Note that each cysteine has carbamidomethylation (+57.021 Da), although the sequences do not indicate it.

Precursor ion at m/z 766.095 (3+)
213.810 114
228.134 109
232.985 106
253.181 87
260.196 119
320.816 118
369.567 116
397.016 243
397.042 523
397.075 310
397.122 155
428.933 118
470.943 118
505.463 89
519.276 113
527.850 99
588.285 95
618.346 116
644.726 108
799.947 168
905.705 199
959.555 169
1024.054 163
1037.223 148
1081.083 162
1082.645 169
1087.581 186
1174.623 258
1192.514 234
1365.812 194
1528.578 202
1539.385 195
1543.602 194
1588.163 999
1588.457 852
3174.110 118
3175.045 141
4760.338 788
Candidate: GTATVLGIGPALASEINLVSGDLK
P(correct): 60%
Measured neutral mass: 2295.263 Da
Annotated peaks:
260.196  y(2)
519.276  y(5)
618.346  y(6)
1174.623  y(11)

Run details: The sample was taken from Schistosoma mansoni. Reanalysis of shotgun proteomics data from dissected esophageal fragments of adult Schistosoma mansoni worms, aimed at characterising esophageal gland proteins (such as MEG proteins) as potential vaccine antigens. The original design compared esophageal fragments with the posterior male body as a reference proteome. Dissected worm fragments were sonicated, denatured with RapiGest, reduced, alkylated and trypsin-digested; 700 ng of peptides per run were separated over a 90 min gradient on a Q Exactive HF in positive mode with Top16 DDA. Conditions of this sample: material: esophageal fragment of adult worm; time: adult, 45 days after mouse infection. Digestion was done with trypsin. The peptides were measured on Q Exactive HF.